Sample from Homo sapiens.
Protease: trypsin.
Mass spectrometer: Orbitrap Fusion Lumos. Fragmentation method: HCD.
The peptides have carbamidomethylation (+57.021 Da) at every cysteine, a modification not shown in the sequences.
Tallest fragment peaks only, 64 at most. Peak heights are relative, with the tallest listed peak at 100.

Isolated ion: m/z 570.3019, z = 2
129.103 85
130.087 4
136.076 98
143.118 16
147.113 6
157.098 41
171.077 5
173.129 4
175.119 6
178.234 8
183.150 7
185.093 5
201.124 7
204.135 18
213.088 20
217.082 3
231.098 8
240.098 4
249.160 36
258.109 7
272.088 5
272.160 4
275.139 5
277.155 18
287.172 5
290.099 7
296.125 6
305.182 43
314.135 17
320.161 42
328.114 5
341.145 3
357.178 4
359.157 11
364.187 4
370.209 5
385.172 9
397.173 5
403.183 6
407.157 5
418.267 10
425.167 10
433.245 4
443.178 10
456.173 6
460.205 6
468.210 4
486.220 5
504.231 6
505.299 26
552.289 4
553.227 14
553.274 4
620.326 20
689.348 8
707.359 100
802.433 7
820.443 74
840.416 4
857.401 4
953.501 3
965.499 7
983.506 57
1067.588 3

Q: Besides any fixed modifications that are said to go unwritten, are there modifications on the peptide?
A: Yes. Modification entry: carbamylation on the N-terminus.

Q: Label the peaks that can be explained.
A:
y1	147.113
y2	204.135
y3	305.182
y4	418.267
y5	505.299
y6	620.326
y7	707.359
y8	820.443
y9	983.506
b1	157.098
b2	320.161
b3	433.245
y1-NH3	130.087
y3-H2O	287.172
y7-H2O	689.348
y8-H2O	802.433
y9-H2O	965.499
a1	129.103
internal LS-CO	173.129
internal LS	201.124
internal YL-CO	249.160
internal SDS-H2O	272.088
internal LTG	272.160
internal YL	277.155
internal SDS	290.099
internal YLS	364.187
internal LSDS	403.183
immonium Y	136.076

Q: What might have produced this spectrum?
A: [+43.0058]-IYLSDSLTGK
Estimated confidence: highly likely

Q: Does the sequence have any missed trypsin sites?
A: No missed sites.

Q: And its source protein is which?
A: Target of Nesh-SH3 (ABI3BP, Q7Z7G0), residues 982 to 991.

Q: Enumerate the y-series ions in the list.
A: y1, y2, y3, y4, y5, y6, y7, y8 and y9.